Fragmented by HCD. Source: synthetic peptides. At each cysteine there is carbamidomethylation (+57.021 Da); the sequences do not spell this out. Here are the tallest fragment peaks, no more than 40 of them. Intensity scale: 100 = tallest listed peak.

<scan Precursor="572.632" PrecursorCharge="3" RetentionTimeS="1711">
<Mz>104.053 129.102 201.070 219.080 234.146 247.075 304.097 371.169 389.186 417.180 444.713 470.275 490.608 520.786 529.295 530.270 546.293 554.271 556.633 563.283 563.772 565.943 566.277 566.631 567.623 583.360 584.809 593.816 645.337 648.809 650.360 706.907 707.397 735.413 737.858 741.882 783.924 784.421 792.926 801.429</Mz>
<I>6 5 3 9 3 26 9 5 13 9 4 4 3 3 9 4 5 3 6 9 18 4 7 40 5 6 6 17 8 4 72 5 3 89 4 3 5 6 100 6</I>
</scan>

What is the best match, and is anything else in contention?
  MDGIIEQKSMLVHSK: 99%

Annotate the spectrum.
immonium M	104.053
y1-18	129.102
a2	219.080
y2	234.146
b2	247.075
b3	304.097
a4	389.186
b4	417.180
y4	470.275
y13^3+	490.608
y9-17^2+	520.786
y9^2+	529.295
b5	530.270
p-18^3+	566.631
y5	583.360
y10-18^2+	584.809
y10^2+	593.816
y11^2+	650.360
y12^2+	706.907
y13^2+	735.413
b13^2+	741.882
y14-18^2+	783.924
y14-17^2+	784.421
y14^2+	792.926
y7	801.429